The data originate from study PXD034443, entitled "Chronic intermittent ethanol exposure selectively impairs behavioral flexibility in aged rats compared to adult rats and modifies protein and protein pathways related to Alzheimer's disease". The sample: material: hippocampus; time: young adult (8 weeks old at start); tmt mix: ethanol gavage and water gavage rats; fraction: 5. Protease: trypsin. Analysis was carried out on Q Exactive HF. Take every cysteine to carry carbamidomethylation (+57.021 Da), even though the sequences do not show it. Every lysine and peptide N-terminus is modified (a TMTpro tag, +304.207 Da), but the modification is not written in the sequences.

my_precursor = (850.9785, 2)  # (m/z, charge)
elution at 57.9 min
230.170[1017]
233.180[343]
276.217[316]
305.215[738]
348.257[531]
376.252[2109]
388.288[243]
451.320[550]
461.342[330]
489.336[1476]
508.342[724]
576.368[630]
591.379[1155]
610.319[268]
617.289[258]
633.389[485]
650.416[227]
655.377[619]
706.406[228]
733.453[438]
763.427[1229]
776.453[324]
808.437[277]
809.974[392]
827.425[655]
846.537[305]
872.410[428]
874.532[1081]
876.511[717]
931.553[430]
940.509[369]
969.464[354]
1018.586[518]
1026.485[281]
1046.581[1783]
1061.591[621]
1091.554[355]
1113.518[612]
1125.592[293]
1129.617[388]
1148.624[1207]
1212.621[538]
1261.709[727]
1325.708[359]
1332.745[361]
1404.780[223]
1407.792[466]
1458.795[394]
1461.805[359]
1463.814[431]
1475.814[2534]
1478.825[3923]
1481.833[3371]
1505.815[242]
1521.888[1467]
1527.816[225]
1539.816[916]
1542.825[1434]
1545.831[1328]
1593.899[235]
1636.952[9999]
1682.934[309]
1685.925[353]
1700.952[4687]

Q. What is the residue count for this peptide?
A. Residues: 11.

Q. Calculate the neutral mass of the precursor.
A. Neutral mass: 1699.942 Da; formula: (m/z − 1.00728) × 2.

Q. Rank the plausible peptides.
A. AISGQLGDM(ox)GK
Conf.: near certain
Other possibilities: none

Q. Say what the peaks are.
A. precursor = 1700.952; b1 = 376.252; b8 = 1046.581; b2 = 489.336; y5-CH4SO = 763.427; y9-CH4SO = 1148.624; y3-CH4SO = 591.379; b6 = 874.532; cleaved tag = 305.215; y10-CH4SO = 1261.709; y2 = 508.342; y6-CH4SO = 876.511; y5 = 827.425; b3 = 576.368; y8-CH4SO = 1061.591; y3 = 655.377; y1 = 451.320; y9 = 1212.621; a1 = 348.257; a8 = 1018.586; b4 = 633.389; b7 = 931.553; b9-CH4SO = 1129.617; y6 = 940.509; y10 = 1325.708; a2 = 461.342; a6 = 846.537; y8 = 1125.592; y4-CH4SO = 706.406